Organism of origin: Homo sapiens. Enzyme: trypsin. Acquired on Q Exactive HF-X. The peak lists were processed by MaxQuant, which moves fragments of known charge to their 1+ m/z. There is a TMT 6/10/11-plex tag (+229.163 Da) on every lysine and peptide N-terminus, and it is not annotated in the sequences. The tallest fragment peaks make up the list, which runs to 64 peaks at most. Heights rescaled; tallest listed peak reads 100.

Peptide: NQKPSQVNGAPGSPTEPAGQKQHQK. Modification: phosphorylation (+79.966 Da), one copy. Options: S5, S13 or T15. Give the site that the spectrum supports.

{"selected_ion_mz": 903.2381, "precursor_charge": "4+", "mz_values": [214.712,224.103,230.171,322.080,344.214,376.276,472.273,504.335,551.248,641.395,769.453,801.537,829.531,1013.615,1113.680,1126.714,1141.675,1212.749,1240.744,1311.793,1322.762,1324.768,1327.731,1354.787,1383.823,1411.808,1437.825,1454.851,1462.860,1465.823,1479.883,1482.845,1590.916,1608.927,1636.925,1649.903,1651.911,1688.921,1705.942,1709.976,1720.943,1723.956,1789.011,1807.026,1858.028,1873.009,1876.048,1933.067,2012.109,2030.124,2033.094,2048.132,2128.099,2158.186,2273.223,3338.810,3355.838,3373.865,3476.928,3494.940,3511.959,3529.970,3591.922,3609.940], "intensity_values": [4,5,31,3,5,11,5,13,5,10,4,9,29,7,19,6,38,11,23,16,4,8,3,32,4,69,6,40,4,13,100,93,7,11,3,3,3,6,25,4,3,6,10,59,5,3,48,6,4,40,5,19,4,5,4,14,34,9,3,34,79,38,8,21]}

Checked against y11 at 1709.976 and y12 at 1807.026: S13 fits, no fit for T15. Fits S13, not S5: b6 at 1141.675, b9 at 1411.808 and b10 at 1482.845. Site assignment: S13 (NQKPSQVNGAPGS[+79.9663]PTEPAGQKQHQK).

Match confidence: secure, 98%
Peak labels: 230.171: intact tag; 322.080: internal PGS[+79.9663]; 344.214: b1; 376.276: y1; 472.273: b2; 504.335: y2; 641.395: y3; 769.453: y4; 801.537: a3; 829.531: b3; 1013.615: b5; 1113.680: a6; 1126.714: y5; 1141.675: b6; 1212.749: a7; 1240.744: b7; 1311.793: y7; 1354.787: b8; 1411.808: b9; 1454.851: a10; 1462.860: y9-NH3; 1465.823: b10-NH3; 1479.883: y9; 1482.845: b10; 1590.916: y10-H2O; 1608.927: y10; 1636.925: b12; 1705.942: b13-H3PO4; 1709.976: y11; 1789.011: y12-H2O; 1807.026: y12; 1876.048: y13-H3PO4; 1933.067: y14-H3PO4; 2030.124: y15-H3PO4; 2033.094: b16-H3PO4; 2128.099: y15; 2158.186: y17-H3PO4; 3609.940: p